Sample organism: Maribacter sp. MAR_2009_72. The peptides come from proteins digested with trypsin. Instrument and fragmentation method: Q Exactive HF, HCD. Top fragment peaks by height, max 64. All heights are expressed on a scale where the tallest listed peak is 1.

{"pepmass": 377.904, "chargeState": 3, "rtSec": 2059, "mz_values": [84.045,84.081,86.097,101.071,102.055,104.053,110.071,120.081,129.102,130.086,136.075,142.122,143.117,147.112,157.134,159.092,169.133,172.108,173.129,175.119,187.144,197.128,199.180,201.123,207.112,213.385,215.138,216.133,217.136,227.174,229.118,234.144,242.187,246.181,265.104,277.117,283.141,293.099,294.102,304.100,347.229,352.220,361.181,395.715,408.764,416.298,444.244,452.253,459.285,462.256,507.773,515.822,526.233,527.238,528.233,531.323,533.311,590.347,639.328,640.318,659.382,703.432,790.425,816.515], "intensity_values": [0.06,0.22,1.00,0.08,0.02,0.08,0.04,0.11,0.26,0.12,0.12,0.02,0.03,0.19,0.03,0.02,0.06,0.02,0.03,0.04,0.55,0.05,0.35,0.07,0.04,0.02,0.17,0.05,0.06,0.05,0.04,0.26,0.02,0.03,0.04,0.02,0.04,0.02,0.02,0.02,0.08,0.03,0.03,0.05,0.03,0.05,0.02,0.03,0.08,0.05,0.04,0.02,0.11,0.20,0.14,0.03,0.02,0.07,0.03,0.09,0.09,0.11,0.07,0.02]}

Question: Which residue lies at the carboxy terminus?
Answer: That is lysine (K).

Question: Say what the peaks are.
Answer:
ion	m/z
y(1)	147.112
y(2)	246.181
y(3)	347.229
y(4)	462.256
y(5)	590.347
y(6)	703.432
y(6)^2	352.220
y(7)	816.515
y(7)^2	408.764
y(8)^2	459.285
y(9)^2	515.822
b(2)	215.138
y(1)-H2O	129.102
y(1)-NH3	130.086
y(4)-H2O	444.244
b(2)-H2O	197.128
a(2)	187.144
int TV-CO	173.129
int LI-CO	199.180
int TV	201.123
int LI	227.174
int IK	242.187
imm(K-NH3)	84.081
imm(L/I)	86.097

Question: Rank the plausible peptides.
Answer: TLTLIKDTVK (confident, 99%)
Looks chimeric with: VEIMQDLRK (3+), giving b(2) 229.118, y(3) 416.298, y(4) 531.323, y(5) 659.382, y(6) 790.425